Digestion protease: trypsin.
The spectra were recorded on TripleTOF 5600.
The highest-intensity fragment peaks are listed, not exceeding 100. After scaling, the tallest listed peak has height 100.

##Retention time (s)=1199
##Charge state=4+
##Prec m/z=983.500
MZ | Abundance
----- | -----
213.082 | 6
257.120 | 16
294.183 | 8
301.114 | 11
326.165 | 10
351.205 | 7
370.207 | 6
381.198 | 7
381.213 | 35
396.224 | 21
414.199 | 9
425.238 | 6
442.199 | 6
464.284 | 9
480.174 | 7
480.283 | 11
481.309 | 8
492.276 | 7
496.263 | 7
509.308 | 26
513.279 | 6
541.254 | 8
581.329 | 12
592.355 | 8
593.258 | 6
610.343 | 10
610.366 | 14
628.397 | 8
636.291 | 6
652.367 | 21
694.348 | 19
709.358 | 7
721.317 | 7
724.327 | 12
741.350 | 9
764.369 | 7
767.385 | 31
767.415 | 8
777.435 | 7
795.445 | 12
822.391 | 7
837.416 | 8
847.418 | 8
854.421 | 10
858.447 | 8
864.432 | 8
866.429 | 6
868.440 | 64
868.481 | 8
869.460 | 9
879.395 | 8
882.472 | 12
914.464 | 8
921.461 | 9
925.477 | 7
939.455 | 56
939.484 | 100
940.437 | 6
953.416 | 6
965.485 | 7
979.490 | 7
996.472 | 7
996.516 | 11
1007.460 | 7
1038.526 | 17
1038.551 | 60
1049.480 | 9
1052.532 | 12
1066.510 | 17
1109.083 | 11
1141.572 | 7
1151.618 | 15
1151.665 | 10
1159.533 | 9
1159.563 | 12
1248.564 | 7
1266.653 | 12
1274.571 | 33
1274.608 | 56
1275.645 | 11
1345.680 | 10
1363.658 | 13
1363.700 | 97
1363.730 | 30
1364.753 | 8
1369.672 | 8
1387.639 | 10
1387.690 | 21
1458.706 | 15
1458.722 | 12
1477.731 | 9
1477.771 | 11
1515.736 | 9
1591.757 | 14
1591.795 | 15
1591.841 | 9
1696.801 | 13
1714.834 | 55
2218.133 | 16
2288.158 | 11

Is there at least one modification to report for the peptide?
No modification to report.

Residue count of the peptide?
Residues: 38.

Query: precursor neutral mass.
The neutral mass is 3929.971 Da, from (m/z − 1.00728) × 4.

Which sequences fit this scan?
GPIQLTGQSNYDLAGQAIGQDLVNNPDLVATDATVSFK - 0.99

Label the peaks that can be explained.
294.183 y2 | 381.213 y3 | 480.283 y4 | 581.329 y5 | 652.367 y6 | 767.385 y7 | 868.440 y8 | 939.484 y9 | 1038.551 y10 | 1151.618 y11 | 1266.653 y12 | 1363.700 y13 | 1477.771 y14 | 1591.795 y15 | 1052.532 y20++ | 1109.083 y21++ | 2288.158 y22 | 396.224 b4 | 509.308 b5 | 610.366 b6 | 795.445 b8 | 882.472 b9 | 996.516 b10 | 1159.563 b11 | 1274.608 b12 | 1387.690 b13 | 1458.722 b14 | 1515.736 b15 | 1714.834 b17 | 921.461 y9-H2O | 1345.680 y13-H2O | 837.416 y16-NH3++ | 492.276 b5-NH3 | 592.355 b6-H2O | 777.435 b8-H2O | 979.490 b10-NH3 | 1141.572 b11-H2O | 1369.672 b13-H2O | 1696.801 b17-H2O | 301.114 internal GQD | 370.207 internal LAGQ | 414.199 internal IGQD | 425.238 internal PDLV | 480.174 internal SNYD

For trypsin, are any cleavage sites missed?
No site was missed.

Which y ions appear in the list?
y2, y3, y4, y5, y6, y7, y8, y9, y10, y11, y12, y13, y14, y15, y20, y21 and y22.